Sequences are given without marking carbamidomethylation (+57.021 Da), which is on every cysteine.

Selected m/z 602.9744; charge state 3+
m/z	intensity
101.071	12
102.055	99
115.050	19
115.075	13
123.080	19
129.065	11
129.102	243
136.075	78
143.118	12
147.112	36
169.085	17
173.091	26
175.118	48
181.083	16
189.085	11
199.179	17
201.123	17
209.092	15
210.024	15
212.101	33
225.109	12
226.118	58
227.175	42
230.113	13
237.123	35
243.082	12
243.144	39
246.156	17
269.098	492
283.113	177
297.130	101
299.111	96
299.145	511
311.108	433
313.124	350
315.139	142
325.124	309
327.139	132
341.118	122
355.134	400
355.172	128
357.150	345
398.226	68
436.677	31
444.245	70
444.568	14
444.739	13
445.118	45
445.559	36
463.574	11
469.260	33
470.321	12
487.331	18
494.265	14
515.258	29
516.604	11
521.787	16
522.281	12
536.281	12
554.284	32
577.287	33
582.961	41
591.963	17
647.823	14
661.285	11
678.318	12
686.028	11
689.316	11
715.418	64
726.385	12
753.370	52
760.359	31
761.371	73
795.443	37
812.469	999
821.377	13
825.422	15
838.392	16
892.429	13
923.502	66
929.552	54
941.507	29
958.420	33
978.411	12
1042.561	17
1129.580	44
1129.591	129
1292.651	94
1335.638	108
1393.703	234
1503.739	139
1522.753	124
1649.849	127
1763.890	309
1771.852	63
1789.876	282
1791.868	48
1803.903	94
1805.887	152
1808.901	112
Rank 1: no reliable match
Observed mass: 1805.901 Da

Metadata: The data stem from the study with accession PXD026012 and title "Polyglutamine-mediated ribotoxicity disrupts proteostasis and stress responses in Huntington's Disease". Species listed for the study: Homo sapiens and Mus musculus. Sample details: method: HCD, Orbitrap MS/MS peak list (MaxQuant). Protein cleavage by trypsin. Processing: isotope clusters collapsed and converted to charge 1; other peaks left as measured.